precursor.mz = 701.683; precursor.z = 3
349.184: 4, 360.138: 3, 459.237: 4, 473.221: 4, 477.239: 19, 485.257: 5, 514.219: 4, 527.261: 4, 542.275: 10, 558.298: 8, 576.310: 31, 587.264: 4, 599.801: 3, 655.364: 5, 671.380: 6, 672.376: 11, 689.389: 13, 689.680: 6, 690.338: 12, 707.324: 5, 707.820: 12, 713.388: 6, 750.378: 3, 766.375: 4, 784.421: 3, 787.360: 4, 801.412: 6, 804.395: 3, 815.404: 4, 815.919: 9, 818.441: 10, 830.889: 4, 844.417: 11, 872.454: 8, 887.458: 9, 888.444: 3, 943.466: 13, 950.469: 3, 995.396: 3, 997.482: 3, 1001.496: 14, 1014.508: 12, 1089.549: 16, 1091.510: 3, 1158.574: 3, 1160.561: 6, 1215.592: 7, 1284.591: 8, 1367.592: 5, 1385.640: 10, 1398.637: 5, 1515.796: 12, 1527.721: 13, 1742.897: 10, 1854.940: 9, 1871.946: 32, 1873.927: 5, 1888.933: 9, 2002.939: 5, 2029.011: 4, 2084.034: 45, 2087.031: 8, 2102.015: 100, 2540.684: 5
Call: TEELNKEVASN[-17.0265]SELVQSSR (confidence 0.65)
Fragment annotation: 349.18 y3, 360.14 b3, 459.24 y4-H2O, 473.22 b4, 477.24 y4, 542.28 b10-H2O^2, 558.30 y5-H2O, 576.31 y5, 587.26 b5, 671.38 y6-H2O, 672.38 y6-NH3, 689.39 y6, 707.82 b13^2, 750.38 y14-NH3^2, 801.41 y7-NH3, 815.92 y15^2, 818.44 y7, 844.42 b7, 872.45 y16^2, 887.46 y8-H2O, 888.44 y8-NH3, 943.47 b8, 997.48 b9-NH3, 1001.50 y18^2, 1014.51 b9, 1160.56 y11, 1527.72 b14, 1854.94 y17-H2O

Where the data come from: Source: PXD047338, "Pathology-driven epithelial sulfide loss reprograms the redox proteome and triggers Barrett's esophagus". The sample originates from Homo sapiens. Sample details: material: esophageal biopsy. Cleaved with trypsin. The data come from timsTOF Pro 2.